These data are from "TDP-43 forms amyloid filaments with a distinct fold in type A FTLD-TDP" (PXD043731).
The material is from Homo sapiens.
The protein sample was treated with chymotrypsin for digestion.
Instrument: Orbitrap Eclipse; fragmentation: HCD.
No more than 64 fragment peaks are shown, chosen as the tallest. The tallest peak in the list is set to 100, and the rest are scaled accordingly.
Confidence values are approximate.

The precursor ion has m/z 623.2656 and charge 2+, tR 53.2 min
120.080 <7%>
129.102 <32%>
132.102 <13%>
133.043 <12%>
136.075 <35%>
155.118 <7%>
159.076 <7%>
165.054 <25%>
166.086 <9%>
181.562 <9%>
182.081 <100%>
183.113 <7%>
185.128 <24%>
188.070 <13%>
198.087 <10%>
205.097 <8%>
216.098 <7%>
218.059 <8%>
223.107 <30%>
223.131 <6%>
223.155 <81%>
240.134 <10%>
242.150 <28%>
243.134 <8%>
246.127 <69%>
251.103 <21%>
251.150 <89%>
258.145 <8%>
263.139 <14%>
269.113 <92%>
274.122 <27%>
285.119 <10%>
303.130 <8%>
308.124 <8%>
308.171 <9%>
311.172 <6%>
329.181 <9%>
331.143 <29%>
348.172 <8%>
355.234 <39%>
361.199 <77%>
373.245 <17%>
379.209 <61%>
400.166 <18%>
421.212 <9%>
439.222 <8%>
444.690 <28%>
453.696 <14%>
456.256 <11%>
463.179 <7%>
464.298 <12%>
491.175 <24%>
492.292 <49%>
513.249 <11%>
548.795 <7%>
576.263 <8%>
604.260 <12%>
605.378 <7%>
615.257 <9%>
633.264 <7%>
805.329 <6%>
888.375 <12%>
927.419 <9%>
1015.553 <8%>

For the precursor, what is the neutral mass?
1244.517 Da, where the mass equals 2 times (m/z − 1.00728).

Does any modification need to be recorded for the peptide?
Yes. Mods: carbamidomethylation on C1 and carbamidomethylation on C4.

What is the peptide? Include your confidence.
C[Carbamidomethyl]LGC[Carbamidomethyl]ISNTASY [99%]

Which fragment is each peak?
- a1, 133.043
- immonium Y, 136.075
- y1, 182.081
- a2, 246.127
- y2-H2O, 251.103
- y2, 269.113
- b2, 274.122
- int(SNT-H2O), 285.119
- int(SNT), 303.130
- b3, 331.143
- a4, 463.179
- b4, 491.175
- a5, 576.263
- b5, 604.260
- b7, 805.329
- b8-H2O, 888.375

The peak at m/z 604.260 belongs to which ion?
You are looking at b5 at m/z 604.260, which corresponds to the first 5 residues (CLGCI), charge 1+.